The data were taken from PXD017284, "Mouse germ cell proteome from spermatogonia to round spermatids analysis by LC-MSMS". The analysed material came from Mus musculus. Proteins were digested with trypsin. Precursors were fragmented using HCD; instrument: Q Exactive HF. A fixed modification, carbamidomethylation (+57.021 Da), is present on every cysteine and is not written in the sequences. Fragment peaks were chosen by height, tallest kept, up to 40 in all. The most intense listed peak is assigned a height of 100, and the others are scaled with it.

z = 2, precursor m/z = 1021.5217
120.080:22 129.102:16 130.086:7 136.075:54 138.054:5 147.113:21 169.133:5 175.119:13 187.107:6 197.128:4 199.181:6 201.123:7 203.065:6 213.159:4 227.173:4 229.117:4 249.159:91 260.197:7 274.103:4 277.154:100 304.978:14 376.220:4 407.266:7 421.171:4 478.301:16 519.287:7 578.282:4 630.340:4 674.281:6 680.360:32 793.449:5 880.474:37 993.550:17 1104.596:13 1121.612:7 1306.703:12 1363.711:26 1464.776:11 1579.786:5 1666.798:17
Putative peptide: YLVSDTGGQQLSISDAFIK (prob. 0.99)
Modified residues: none
Elemental formula: C91H144N22O31
Theoretical neutral mass: 2041.0368 Da
Precursor mass error: -3.9 ppm
Intensity explained: 89%
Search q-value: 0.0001
Precursor neutral mass: 2041.029 Da
Residues the ladder does not order: Y1-L2, G8-Q9, S14-D15
Fragment annotation:
120.080 22 imm. F
129.102 16 y_1-18
130.086 7 y_1-17
136.075 54 imm. Y
138.054 5 ?
147.113 21 y_1
169.133 5 ?
175.119 13 ?
187.107 6 internal VS
197.128 4 ?
199.181 6 ?
201.123 7 internal LS
203.065 6 internal SD
213.159 4 internal LV
227.173 4 ?
229.117 4 ?
249.159 91 a_2
260.197 7 y_2
274.103 4 internal DTG
277.154 100 b_2
304.978 14 ?
376.220 4 b_3
407.266 7 y_3
421.171 4 internal SDAF
478.301 16 y_4
519.287 7 ?
578.282 4 b_5
630.340 4 ?
674.281 6 ?
680.360 32 y_6
793.449 5 y_7
880.474 37 y_8
993.550 17 y_9
1104.596 13 y_10-17
1121.612 7 y_10
1306.703 12 y_12
1363.711 26 y_13
1464.776 11 y_14
1579.786 5 y_15
1666.798 17 y_16